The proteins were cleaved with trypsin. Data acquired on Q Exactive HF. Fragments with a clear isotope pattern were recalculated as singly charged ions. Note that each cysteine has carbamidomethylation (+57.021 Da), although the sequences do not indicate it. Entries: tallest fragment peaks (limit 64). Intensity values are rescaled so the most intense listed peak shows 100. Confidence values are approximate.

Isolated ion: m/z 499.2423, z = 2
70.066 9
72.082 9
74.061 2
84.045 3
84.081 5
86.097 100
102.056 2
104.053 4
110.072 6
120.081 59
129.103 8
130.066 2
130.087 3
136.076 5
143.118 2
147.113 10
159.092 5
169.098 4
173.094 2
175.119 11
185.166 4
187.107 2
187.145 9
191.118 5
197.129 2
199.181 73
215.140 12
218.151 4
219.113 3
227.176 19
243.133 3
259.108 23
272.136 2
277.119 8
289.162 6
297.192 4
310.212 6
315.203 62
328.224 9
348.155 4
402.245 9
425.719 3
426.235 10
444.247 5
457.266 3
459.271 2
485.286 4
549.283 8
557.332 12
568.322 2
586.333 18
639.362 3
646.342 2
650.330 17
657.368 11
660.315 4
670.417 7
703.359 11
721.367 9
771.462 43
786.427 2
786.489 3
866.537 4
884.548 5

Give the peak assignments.
175.119 = y1 | 289.162 = y2 | 402.245 = y3 | 549.283 = y4 | 650.330 = y5 | 721.367 = y6 | 277.119 = b2 | 348.155 = b3 | 272.136 = y2-NH3 | 485.286 = y4-CH4SO | 586.333 = y5-CH4SO | 657.368 = y6-CH4SO | 703.359 = y6-H2O | 425.719 = y7-H2O^2 | 259.108 = b2-H2O | 102.056 = a1 | 74.061 = T immonium | 86.097 = L/I immonium | 104.053 = M immonium | 120.081 = F immonium

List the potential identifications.
[+42.0106]-SFATM[+15.9949]LNR [0.99]

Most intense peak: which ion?
m/z 86.097 is labelled L/I immonium, which refers to the immonium ion of leucine or isoleucine.

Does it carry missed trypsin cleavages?
It has none.